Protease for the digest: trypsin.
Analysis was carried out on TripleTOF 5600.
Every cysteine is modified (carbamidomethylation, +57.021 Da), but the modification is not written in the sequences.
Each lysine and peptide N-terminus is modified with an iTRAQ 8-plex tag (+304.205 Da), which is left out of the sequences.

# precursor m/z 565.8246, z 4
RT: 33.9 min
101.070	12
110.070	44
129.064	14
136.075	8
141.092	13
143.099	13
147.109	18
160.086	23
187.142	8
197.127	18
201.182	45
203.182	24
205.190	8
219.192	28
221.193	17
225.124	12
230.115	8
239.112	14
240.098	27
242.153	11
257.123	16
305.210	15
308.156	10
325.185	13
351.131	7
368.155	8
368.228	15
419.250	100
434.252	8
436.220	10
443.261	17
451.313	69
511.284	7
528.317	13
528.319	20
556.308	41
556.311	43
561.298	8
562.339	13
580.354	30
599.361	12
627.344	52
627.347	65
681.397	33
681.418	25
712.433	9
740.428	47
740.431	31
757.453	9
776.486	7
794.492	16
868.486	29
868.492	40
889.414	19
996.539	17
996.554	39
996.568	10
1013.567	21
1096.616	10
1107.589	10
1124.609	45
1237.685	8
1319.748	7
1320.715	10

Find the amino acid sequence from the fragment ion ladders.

Precursor m/z = 565.8246, charge = 4+, neutral mass = 2259.269 Da.

y series | from C-terminus | start H2O + H+ (19.018):
y1 451.313: +432.295 = K(+304.21)
y2 580.354: +129.041 = E
y3 681.418: +101.064 = T
y4 794.492: +113.074 = L/I
Interval from the last y ion to the full peptide (MH+): 1465.78 = an unresolved gap

The b series goes from the N-terminus, and its starting value is a proton (1.007):
b1 419.250: +418.243 = N with the terminal +304.21
b2 556.311: +137.061 = H
b3 627.347: +71.036 = A
b4 740.431: +113.084 = L/I
b5 868.492: +128.061 = Q
b6 996.554: +128.062 = Q
b7 1124.609: +128.055 = Q
b8 1237.685: +113.076 = L/I

Across the two ladders, b 1237.685 to the complement of y 794.492: 229.11 = a gap that could be Q + T

These steps get as far as NHALQQQL(229.11 Da)LTEK, leaving the gaps open. L = Leu or Ile.

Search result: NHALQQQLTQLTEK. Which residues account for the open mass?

The gap of 229.11 is TQ, calculated 229.106.
Whole peptide: calculated 2259.280 Da, measured 2259.269.

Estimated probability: 0.99
Marked peaks: 419.25 b1; 451.31 y1; 627.35 b3; 1124.61 b7; 110.07 imm(H); 556.31 b2; 868.49 b5; 996.55 b6; 740.43 b4; 580.35 y2; 681.42 y3; 528.32 a2; 257.12 internal-QQ; 794.49 y4; 305.21 whole tag; 562.34 y2-H2O; 101.07 imm(Q); 599.36 a3; 1096.62 a7; 1107.59 b7-NH3; 1320.72 b9-H2O; 712.43 a4; 1237.69 b8; 776.49 y4-H2O